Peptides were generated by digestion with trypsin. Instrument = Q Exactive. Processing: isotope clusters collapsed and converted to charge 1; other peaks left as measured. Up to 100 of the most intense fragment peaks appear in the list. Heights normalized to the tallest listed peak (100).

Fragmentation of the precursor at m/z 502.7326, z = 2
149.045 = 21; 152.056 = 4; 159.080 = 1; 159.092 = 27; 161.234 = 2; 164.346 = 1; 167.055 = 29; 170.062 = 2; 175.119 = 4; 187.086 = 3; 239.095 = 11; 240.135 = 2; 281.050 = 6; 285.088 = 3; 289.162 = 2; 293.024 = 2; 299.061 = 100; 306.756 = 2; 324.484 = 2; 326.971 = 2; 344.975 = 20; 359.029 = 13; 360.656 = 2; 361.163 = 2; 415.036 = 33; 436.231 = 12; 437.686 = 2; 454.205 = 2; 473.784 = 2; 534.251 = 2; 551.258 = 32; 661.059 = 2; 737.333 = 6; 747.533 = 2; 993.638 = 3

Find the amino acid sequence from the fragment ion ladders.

Precursor: m/z 502.7326; charge: 2+; neutral mass: 1003.451 Da.

y series read C-terminus first; origin at water plus a proton (19.018):
y1 175.119: +156.101 = R
y2 289.162: +114.043 = N
y3 436.231: +147.069 = F
y4 551.258: +115.027 = D
y5 737.333: +186.075 = W
Between the last y ion and the whole peptide (MH+): 267.12 = an open gap

Partial sequence: [267.12 Da]WDFNR.

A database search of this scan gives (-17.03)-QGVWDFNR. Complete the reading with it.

267.12 = (-17.03)-QGV (calculated 267.122)
Peptide mass: 1003.451 Da (calculated).

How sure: 99%
Matched peaks:
- imm. W, 159.092
- y1, 175.119
- a3, 240.135
- y2, 289.162
- y5-17(2+), 360.656
- y3, 436.231
- b4, 454.205
- y4, 551.258
- y5, 737.333